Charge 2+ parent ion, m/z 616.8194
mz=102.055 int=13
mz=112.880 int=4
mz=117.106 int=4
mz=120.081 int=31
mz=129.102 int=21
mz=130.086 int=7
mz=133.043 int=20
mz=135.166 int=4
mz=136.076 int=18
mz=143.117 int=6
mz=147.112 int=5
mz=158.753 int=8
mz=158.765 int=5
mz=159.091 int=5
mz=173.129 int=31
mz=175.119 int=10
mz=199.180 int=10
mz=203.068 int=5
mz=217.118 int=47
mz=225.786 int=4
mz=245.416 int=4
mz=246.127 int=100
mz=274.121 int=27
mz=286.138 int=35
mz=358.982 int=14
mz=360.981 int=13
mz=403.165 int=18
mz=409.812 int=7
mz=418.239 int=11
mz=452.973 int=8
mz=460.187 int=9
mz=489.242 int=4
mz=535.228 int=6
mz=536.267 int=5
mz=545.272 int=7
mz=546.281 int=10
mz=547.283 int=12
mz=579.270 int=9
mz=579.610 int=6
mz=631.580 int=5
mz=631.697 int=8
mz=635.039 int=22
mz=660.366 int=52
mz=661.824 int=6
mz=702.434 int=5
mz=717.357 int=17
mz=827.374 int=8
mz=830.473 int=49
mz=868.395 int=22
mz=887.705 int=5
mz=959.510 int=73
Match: C(+57.02)LEGILEGSVR (almost certain, 99%)
Modifications: carbamidomethylation on C1
Elemental formula: C51H89N15O18S
Precursor mass error: +1.0 ppm
Explained intensity: 47%
Cleavages seen: 7 of 10
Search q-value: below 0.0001
From protein: E3 ubiquitin-protein ligase TRIM13 (TRIM13, O60858)
Protein's organism: Homo sapiens
Peak annotations:
* 102.055 = imm. E
* 133.043 = a_1
* 175.119 = y_1
* 246.127 = a_2
* 274.121 = b_2
* 403.165 = b_3
* 418.239 = y_4
* 460.187 = b_4
* 547.283 = y_5
* 660.366 = y_6
* 830.473 = y_8
* 959.510 = y_9

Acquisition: Sample: Homo sapiens. The study identifies interaction partners of the ER protein PDZD8 and of Protrudin (ZFYVE27) to characterise an ER–late endosome membrane contact site. Endogenous proteins were immunoprecipitated from crosslinked HCT116 cells with anti-PDZD8 or anti-Protrudin antibodies, or without antibody as control, in three biological replicates each, and analysed by label-free mass spectrometry. Sample conditions: strain: HCT116; material: cells; treatment: DSP crosslinking; extract: immunoprecipitation, on-bead tryptic digest. Enzyme used for proteolysis: trypsin. Analysis was carried out on Q Exactive Plus. Note that fragments of known charge are reported as if singly charged.